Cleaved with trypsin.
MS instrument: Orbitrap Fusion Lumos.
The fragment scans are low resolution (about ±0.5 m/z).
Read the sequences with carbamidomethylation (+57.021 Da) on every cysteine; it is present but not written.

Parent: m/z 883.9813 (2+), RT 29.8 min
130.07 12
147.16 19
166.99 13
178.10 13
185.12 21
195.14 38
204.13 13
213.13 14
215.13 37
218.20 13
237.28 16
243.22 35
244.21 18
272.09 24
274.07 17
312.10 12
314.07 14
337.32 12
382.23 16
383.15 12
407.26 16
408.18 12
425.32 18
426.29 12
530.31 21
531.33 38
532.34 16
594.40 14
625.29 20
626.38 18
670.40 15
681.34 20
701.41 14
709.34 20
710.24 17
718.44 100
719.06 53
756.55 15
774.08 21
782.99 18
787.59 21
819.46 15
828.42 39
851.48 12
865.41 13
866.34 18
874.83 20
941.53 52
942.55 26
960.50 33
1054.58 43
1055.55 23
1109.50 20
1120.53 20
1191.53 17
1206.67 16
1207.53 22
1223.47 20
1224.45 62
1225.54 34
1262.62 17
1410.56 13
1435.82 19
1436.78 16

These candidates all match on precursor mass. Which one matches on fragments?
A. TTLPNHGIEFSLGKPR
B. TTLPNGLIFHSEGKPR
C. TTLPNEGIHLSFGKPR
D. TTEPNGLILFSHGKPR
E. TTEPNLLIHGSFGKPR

D, which is TTEPNGLILFSHGKPR. Series b and y, matched ions: 2 for A, 2 for B, 4 for C, 10 for D and 5 for E.

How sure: 99%
Annotated peaks:
b2-H2O: 185.12
y2: 272.09
b3-H2O: 314.07
y3-H2O: 382.23
y5: 594.40
y6: 681.34
y13++: 718.44
y14-H2O++: 774.08
y14++: 782.99
y7: 828.42
prec-H2O++: 874.83
y8: 941.53
y8 13C: 942.55
y9: 1054.58
y9 13C: 1055.55
y11-H2O: 1206.67
y13: 1435.82
y13 13C: 1436.78